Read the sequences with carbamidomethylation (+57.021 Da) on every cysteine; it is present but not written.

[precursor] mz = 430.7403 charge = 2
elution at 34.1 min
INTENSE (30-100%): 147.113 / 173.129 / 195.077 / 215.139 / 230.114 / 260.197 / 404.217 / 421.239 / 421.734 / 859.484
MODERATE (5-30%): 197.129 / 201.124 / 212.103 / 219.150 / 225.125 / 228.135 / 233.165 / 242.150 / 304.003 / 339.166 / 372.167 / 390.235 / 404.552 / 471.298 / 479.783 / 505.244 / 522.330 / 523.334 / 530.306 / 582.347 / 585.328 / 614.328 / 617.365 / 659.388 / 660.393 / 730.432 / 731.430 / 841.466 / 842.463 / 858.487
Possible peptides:
#1 ESLAAIEK	65%
#2 something unlisted	35%
Identified fragments: 147.113: y1 | 731.430: y7 | 585.328: b6 | 421.734: p-H2O++

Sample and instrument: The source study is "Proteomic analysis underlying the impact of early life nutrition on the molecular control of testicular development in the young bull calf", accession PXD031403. This sample is of Bos taurus origin. Testis tissue homogenized, digested with PreOmics iST kit; label-free DDA on Q Exactive HF-X with M-Class UPLC, C18 column, 85 min gradient. Conditions of this sample: material: testes parenchyma. Enzyme used for proteolysis: trypsin. For these spectra the fragmentation method was HCD.